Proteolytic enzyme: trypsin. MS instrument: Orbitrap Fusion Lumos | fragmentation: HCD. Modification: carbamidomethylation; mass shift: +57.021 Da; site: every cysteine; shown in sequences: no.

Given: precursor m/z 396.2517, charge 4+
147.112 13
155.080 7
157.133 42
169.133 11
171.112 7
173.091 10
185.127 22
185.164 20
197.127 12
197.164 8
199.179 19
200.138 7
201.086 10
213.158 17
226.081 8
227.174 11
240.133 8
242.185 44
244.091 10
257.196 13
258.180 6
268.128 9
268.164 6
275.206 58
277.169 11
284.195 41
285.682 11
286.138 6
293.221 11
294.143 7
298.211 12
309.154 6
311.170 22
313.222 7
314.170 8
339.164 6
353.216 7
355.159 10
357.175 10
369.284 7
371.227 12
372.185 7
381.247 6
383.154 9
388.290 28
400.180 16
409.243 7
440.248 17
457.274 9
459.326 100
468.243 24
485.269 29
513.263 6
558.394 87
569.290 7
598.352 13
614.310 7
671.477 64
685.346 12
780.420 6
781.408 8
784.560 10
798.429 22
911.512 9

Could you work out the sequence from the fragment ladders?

With a charge of 4+, the precursor at m/z 396.2517 amounts to 1580.978 Da as a neutral molecule.

y series, C-terminal residue first, counted from water plus a proton (19.018):
y1 147.112: +128.094 = K
y2 275.206: +128.094 = K
y3 388.290: +113.084 = L/I
y4 459.326: +71.036 = A
y5 558.394: +99.068 = V
y6 671.477: +113.083 = L/I
y7 784.560: +113.083 = L/I
MH+ exceeds the last y ion by 797.42, corresponding to a gap that this step does not resolve

b series, N-terminal residue first, counted from a proton (1.007):
b2 242.185: +241.178 = a gap, perhaps K + L/I
b3 371.227: +129.042 = E
b4 485.269: +114.042 = N
b5 598.352: +113.083 = L/I
b7 798.429: +200.077 = a gap, perhaps A + E
b8 911.512: +113.083 = L/I

That gives <241.178>ENL<200.077>LLVALKK; these steps do not settle the rest. Mass does not tell L from I, so L stands for either.

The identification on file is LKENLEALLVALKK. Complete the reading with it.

LK weighs 241.179, for the gap of 241.178.
EA weighs 200.080, for the gap of 200.077.
The whole peptide comes to 1580.987 Da, against 1580.978 measured.

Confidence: almost certain
Matched peaks: 147.112 is y(1); 157.133 is int AL-CO; 171.112 is int VA; 173.091 is int EA-CO; 185.127 is int AL; 185.164 is int LV-CO; 199.179 is int LL-CO; 201.086 is int EA; 213.158 is int LV; 226.081 is int EN-H2O; 227.174 is int LL; 242.185 is b(2); 244.091 is int EN; 257.196 is y(2)-H2O; 258.180 is y(2)-NH3; 275.206 is y(2); 284.195 is int LVA; 298.211 is int ALL; 313.222 is int ALK; 314.170 is int LEA; 339.164 is int ENL-H2O; 353.216 is b(3)-H2O; 357.175 is int ENL; 371.227 is b(3); 372.185 is int KEN; 388.290 is y(3); 457.274 is a(4); 459.326 is y(4); 468.243 is b(4)-NH3; 485.269 is b(4); 558.394 is y(5); 598.352 is b(5); 671.477 is y(6); 780.420 is b(7)-H2O; 781.408 is b(7)-NH3; 784.560 is y(7); 798.429 is b(7); 911.512 is b(8)